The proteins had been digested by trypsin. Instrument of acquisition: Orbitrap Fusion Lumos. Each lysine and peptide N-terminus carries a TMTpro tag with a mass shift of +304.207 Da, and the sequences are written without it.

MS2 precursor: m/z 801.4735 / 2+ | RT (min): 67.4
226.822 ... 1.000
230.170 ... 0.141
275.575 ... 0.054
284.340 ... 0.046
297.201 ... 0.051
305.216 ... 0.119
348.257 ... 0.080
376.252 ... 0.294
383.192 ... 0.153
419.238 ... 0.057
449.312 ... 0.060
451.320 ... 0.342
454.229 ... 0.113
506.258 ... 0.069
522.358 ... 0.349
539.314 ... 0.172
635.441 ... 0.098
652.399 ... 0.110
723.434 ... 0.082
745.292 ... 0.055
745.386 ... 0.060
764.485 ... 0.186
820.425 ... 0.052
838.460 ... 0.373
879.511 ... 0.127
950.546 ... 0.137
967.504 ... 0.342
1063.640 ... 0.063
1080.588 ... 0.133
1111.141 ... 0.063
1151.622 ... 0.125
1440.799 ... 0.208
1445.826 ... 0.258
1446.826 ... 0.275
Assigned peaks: {"305.216": "cleaved tag", "348.257": "a1", "376.252": "b1", "451.320": "y1", "522.358": "y2", "539.314": "b2", "635.441": "y3", "652.399": "b3", "723.434": "b4", "764.485": "y4", "838.460": "b5", "879.511": "y5", "950.546": "y6", "967.504": "b6", "1063.640": "y7", "1080.588": "b7", "1151.622": "b8"}
Likeliest peptide: AYLADEIAK
Confidence: confident, 99%
Modifications: only the fixed ones; Chemical formula: C61[13C]14H122N12[15N]4O21; Error: +0.2 ppm; Bonds covered: 8 of 8; Precursor neutral mass: 1600.932 Da; Cleavage: one end was not made by the enzyme